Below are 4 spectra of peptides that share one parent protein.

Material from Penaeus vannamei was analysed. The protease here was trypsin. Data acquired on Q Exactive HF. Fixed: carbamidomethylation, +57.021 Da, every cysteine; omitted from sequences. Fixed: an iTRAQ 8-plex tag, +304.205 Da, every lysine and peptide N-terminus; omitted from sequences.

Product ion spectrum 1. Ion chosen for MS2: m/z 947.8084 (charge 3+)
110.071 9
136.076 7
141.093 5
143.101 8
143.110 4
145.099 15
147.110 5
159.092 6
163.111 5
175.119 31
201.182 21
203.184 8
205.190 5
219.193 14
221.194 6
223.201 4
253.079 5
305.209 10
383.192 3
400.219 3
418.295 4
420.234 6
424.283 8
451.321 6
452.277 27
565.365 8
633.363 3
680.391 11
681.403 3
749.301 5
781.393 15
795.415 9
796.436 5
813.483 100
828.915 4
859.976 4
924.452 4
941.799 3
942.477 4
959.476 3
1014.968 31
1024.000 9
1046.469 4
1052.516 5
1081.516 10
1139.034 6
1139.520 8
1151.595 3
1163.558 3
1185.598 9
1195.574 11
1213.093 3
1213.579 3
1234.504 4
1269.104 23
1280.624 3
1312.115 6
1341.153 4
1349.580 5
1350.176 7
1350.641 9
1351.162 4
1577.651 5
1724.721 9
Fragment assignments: [(175.119, "y1"), (813.483, "y7"), (1185.598, "y10"), (781.393, "y13(2+)"), (959.476, "y16(2+)"), (1024.000, "y17(2+)"), (1081.516, "y18(2+)"), (1139.034, "y19(2+)"), (1195.574, "y20(2+)"), (452.277, "b1"), (565.365, "b2"), (680.391, "b3"), (795.415, "b4"), (924.452, "b5"), (1052.516, "b6"), (1151.595, "b7"), (1280.624, "b8"), (828.915, "b11(2+)"), (1014.968, "b14(2+)"), (1163.558, "b17(2+)"), (1213.093, "b18(2+)"), (400.219, "y3-17"), (424.283, "a1"), (941.799, "precursor-18(3+)"), (136.076, "immonium Y")]
Possible sequences:
1. FLDDEQVEGYRPCDPSIVLER (secure, 99%)

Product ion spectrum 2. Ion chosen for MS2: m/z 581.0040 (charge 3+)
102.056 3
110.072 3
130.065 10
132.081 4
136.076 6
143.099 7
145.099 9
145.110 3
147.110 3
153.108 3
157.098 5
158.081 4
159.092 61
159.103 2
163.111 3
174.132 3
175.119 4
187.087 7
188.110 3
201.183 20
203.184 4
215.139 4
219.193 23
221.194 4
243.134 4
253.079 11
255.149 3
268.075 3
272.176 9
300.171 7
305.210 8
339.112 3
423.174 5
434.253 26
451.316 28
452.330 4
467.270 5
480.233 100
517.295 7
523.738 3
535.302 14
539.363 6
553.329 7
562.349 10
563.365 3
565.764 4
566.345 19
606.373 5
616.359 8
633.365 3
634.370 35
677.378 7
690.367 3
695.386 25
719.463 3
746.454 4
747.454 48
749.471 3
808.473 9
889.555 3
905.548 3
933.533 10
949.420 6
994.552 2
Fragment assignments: [(451.316, "y1"), (566.345, "y2"), (695.386, "y3"), (808.473, "y4"), (994.552, "y5"), (434.253, "b1"), (535.302, "b2"), (634.370, "b3"), (747.454, "b4"), (933.533, "b5"), (677.378, "y3-18"), (517.295, "b2-18"), (616.359, "b3-18"), (606.373, "a3"), (719.463, "a4"), (215.139, "int IE-28"), (243.134, "int IE"), (272.176, "int LW-28"), (300.171, "int LW"), (102.056, "immonium E"), (159.092, "immonium W"), (305.210, "intact tag")]
Possible sequences:
1. ETVLWIEDK (secure, 99%)

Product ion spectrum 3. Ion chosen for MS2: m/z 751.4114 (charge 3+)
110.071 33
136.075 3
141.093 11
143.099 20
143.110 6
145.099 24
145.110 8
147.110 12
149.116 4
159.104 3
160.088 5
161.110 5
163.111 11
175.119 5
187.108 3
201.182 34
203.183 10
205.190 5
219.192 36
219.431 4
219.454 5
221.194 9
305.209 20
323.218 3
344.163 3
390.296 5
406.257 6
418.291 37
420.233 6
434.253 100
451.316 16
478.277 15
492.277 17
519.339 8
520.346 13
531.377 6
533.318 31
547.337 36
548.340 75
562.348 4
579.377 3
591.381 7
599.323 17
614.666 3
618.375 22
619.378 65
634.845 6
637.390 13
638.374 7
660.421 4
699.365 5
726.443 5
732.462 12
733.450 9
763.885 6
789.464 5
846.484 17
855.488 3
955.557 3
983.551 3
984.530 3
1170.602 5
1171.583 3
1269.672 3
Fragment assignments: [(451.316, "y1"), (579.377, "y2"), (726.443, "y3"), (855.488, "y4"), (984.530, "y5"), (1170.602, "y7"), (1269.672, "y8"), (418.291, "b1"), (531.377, "b2"), (660.421, "b3"), (789.464, "b4"), (846.484, "b5"), (983.551, "b6"), (492.277, "b6(2+)"), (599.323, "b8(2+)"), (634.845, "b9(2+)"), (699.365, "b10(2+)"), (763.885, "b11(2+)"), (562.348, "y2-17"), (390.296, "a1"), (955.557, "a6"), (110.071, "immonium H")]
Possible sequences:
1. LIEEGHVDAEEFQK (probable, 90%)

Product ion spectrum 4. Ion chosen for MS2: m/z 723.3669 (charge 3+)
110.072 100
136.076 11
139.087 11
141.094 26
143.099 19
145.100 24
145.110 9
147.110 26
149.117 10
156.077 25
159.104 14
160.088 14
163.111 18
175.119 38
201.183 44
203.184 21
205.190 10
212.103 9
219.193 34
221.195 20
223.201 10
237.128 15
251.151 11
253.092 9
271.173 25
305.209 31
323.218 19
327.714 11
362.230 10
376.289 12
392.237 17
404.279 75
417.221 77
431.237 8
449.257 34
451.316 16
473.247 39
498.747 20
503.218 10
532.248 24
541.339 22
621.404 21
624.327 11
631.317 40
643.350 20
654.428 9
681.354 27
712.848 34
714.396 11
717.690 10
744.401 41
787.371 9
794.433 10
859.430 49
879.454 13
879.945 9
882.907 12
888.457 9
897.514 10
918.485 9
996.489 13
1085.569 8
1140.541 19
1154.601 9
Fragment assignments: [(175.119, "y1"), (417.221, "y4"), (532.248, "y5"), (631.317, "y6"), (744.401, "y7"), (859.430, "y8"), (996.489, "y9"), (498.747, "y9(2+)"), (1140.541, "y11"), (882.907, "y16(2+)"), (404.279, "b1"), (541.339, "b2"), (271.173, "b2(2+)"), (654.428, "b3"), (327.714, "b3(2+)"), (392.237, "b4(2+)"), (897.514, "b5"), (449.257, "b5(2+)"), (1085.569, "b7"), (712.848, "b10(2+)"), (1154.601, "b8-18"), (376.289, "a1"), (717.690, "precursor-17(3+)"), (251.151, "int HL"), (253.092, "int HD"), (110.072, "immonium H")]
Possible sequences:
1. VHLENMGSHDIVDGNAR (secure, 99%)

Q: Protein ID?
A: Spectrin beta chain (C7M84_024728, A0A423U089).